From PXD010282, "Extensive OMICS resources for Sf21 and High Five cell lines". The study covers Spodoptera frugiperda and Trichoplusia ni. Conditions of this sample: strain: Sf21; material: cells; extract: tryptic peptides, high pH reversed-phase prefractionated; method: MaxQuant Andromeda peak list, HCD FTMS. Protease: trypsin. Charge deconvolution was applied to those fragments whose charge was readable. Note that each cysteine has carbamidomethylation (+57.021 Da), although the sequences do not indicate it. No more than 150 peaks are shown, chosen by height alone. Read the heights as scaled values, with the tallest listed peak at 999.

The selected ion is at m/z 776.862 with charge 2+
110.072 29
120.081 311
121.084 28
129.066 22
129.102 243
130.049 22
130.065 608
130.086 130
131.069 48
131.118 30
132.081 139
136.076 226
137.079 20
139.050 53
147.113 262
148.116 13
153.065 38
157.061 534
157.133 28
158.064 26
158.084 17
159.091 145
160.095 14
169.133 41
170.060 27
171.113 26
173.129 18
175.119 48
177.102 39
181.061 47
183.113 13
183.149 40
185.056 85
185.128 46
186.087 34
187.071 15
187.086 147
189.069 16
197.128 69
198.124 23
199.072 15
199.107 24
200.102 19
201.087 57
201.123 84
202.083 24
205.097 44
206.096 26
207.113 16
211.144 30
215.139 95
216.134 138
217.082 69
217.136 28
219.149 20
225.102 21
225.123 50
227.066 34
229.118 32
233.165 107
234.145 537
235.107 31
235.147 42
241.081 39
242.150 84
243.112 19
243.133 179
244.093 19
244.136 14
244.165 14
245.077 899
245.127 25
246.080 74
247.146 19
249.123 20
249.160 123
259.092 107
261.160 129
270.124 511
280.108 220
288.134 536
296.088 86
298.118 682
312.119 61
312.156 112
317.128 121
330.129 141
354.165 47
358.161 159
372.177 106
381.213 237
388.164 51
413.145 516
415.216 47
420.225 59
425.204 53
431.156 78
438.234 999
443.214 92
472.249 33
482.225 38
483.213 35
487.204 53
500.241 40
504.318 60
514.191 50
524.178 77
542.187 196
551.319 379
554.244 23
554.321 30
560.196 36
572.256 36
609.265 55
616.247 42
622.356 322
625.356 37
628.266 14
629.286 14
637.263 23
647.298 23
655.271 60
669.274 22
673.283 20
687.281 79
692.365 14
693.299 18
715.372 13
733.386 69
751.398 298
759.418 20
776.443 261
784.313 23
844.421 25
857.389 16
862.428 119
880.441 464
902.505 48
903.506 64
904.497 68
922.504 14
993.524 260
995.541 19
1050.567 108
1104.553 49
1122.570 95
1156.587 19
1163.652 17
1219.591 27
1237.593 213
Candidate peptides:
1. EWDELEEAIGFSK | 99%
Modifications: none
Formula: C70H101N15O25
Theoretical neutral mass: 1551.7093 Da
Intensity explained: 64%
Neutral mass: 1551.709 Da
What each peak is:
120.081: F immonium
121.084: F immonium 13C
129.102: y1-H2O
130.086: y1-NH3
147.113: y1
148.116: y1 13C
157.133: internal-AI-CO
159.091: W immonium
160.095: W immonium 13C
171.113: internal-IG
177.102: internal-GF-CO
185.128: internal-AI
201.087: internal-EA
205.097: internal-GF
207.113: internal-FS-CO
215.139: internal-EL-CO
216.134: y2-H2O
217.082: internal-DE-CO
217.136: y2-H2O 13C
225.123: internal-EL-H2O
227.066: internal-DE-H2O
234.145: y2
235.107: internal-FS
235.147: y2 13C
241.081: internal-EE-H2O
242.150: internal-AIG
243.133: internal-EL
244.136: internal-EL 13C
245.077: internal-DE
246.080: internal-DE 13C
259.092: internal-EE
288.134: a2
298.118: b2-H2O
312.119: internal-EEA-H2O
330.129: internal-EEA
354.165: internal-ELE-H2O
358.161: internal-DEL
372.177: internal-ELE
381.213: y3
413.145: b3-H2O
420.225: y4-H2O
431.156: b3
438.234: y4
443.214: internal-LEEA
487.204: internal-DELE
542.187: b4-H2O
551.319: y5
560.196: b4
622.356: y6
655.271: b5-H2O
673.283: b5
733.386: y7-H2O
751.398: y7
784.313: b6-H2O
862.428: y8-H2O
880.441: y8
993.524: y9
1104.553: y10-H2O
1122.570: y10
1219.591: y11-H2O
1237.593: y11